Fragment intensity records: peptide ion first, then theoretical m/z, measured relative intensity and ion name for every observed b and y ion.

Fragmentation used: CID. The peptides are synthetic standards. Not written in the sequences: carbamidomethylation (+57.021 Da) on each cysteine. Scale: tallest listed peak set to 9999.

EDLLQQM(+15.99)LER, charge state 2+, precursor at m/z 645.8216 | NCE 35
417.246, 9999 "y3" | 874.398, 8158 "b7" | 304.162, 5556 "y2" | 987.482, 5058 "b8" | 564.281, 4755 "y4" | 1116.524, 3547 "b9" | 358.161, 3122 "b3" | 581.300, 3005 "y9++" | 727.362, 2922 "b6" | 692.340, 2436 "y5" |
599.304, 2383 "b5" | 820.398, 2040 "y6" | 471.245, 1703 "b4" | 523.787, 1481 "y8++" | 467.245, 1233 "y7++" | 245.077, 993 "b2" | 1046.566, 826 "y8" | 933.482, 704 "y7" | 410.703, 489 "y6++" | 1161.593, 438 "y9"

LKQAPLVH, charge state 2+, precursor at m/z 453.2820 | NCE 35
664.378, 9999 "y6" | 242.186, 5322 "b2" | 536.319, 4897 "y5" | 465.282, 3947 "y4" | 396.740, 3552 "y7++" | 750.487, 3386 "b7" | 370.245, 2832 "b3" | 156.077, 2563 "y1" | 441.282, 2250 "b4" | 255.145, 635 "y2" |
651.419, 308 "b6" | 368.229, 282 "y3" | 792.473, 153 "y7" | 538.335, 111 "b5" | 233.145, 94 "y4++" | 332.692, 93 "y6++" | 375.747, 89 "b7++" | 326.213, 23 "b6++" | 221.145, 14 "b4++"

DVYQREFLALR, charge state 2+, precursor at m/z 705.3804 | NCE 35
647.867, 9999 "y10++" | 619.393, 885 "y5" | 1235.642, 875 "b10" | 748.435, 867 "y6" | 1122.558, 770 "b9" | 598.333, 580 "y9++" | 791.368, 453 "b6" | 1051.521, 433 "b8" | 662.326, 396 "b5" | 561.783, 304 "b9++" |
472.324, 267 "y4" | 938.437, 267 "b7" | 359.240, 231 "y3" | 526.264, 126 "b8++" | 288.203, 120 "y2" | 904.536, 105 "y7" | 516.801, 93 "y8++" | 452.772, 86 "y7++" | 618.325, 67 "b10++" | 506.225, 53 "b4" |
378.166, 41 "b3" | 215.103, 31 "b2" | 1032.595, 29 "y8" | 396.188, 18 "b6++" | 1195.658, 10 "y9" | 310.200, 3 "y5++"

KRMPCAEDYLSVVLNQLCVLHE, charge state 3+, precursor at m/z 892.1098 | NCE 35
831.921, 9999 "b14++" | 775.379, 7675 "b13++" | 1009.514, 6567 "b17++" | 1012.488, 6044 "y8" | 1195.563, 5341 "y20++" | 1195.605, 5341 "b20++" | 725.844, 4938 "b12++" | 1125.572, 4299 "y9" | 952.971, 4094 "b16++" | 657.302, 4060 "y5" |
1089.529, 3322 "b18++" | 1224.641, 3161 "y10" | 770.387, 2951 "y6" | 1139.063, 2795 "b19++" | 632.794, 1930 "b10++" | 762.416, 1697 "y13++" | 1264.581, 1265 "b10" | 873.407, 1243 "b7" | 497.272, 976 "y4" | 676.310, 974 "b11++" |
1410.741, 938 "y12" | 988.434, 878 "b8" | 285.119, 848 "y2" | 285.203, 848 "b2" | 1001.501, 767 "y17++" | 494.721, 727 "b8++" | 1264.135, 724 "b21++" | 398.203, 665 "y3" | 1273.614, 478 "y21++" | 1450.682, 471 "b12" |
744.364, 468 "b6" | 1323.709, 467 "y11" | 1151.497, 450 "b9" | 898.445, 433 "y7" | 1081.516, 400 "y18++" | 673.327, 361 "b5" | 1549.750, 325 "b13" | 612.824, 300 "y10++" | 576.252, 263 "b9++" | 1130.043, 240 "y19++" |
1351.613, 230 "b11" | 437.207, 208 "b7++" | 506.748, 154 "y8++" | 1686.888, 153 "y14" | 662.358, 141 "y11++" | 901.461, 137 "y15++" | 416.244, 127 "b3" | 1523.825, 123 "y13" | 563.290, 113 "y9++" | 329.155, 74 "y5++" |
1662.834, 67 "b14" | 513.297, 63 "b4" | 249.140, 54 "y4++" | 337.167, 42 "b5++" | 1776.877, 20 "b15" | 449.726, 14 "y7++" | 1904.936, 9 "b16" | 1801.915, 8 "y15"